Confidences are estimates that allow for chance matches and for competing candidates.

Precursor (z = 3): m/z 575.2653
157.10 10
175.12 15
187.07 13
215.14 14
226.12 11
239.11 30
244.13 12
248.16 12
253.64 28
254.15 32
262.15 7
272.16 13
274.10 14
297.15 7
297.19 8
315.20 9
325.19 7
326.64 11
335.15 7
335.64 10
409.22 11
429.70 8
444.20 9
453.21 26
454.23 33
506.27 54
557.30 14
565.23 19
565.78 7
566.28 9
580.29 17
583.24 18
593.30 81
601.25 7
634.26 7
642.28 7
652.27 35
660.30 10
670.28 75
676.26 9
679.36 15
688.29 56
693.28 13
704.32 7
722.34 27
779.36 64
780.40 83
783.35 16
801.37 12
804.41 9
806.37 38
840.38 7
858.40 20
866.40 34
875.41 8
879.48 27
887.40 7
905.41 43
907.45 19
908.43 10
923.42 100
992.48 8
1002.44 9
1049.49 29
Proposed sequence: THSTSSSIGSGESPFSR
Assignment confidence: 0.99
Elemental formula: C70H110N22O29; Calculated monoisotopic mass: 1722.7809 Da; Share of listed intensity explained: 58%; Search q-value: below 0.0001; Observed mass: 1722.774 Da; Stretches of unproven order: T1-H2, S3-S6
Ions assigned:
y_9: 923.42
y_5: 593.30
b_7-H2O: 670.28
y_7: 779.36
b_7: 688.29
y_4: 506.27
y_9-H2O: 905.41
y_8: 866.40
b_2: 239.11
y_4++: 253.64
y_6: 722.34
y_9-H2O++: 453.21
b_9: 858.40
b_6-H2O: 583.24
b_8-H2O: 783.35
y_1: 175.12
int SGE: 274.10
int GE: 187.07
b_8: 801.37
y_3: 409.22
b_7-H2O++: 335.64
a_7: 660.30
b_11: 1002.44
b_9++: 429.70
y_5++: 297.15
y_2: 262.15
y_6-H2O: 704.32
b_6: 601.25
b_9-H2O: 840.38

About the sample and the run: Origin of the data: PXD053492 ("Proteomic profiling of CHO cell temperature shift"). Origin (species): Cricetulus griseus. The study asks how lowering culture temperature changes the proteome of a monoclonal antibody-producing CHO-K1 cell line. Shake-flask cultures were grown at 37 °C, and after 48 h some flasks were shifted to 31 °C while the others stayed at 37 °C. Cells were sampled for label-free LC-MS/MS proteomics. Sample details: strain: CHO-K1 (monoclonal antibody producing); material: cells; medium: SFM-II; treatment: temperature shift to 31 °C. Digest: trypsin. Instrument = Orbitrap Eclipse; fragmentation = HCD.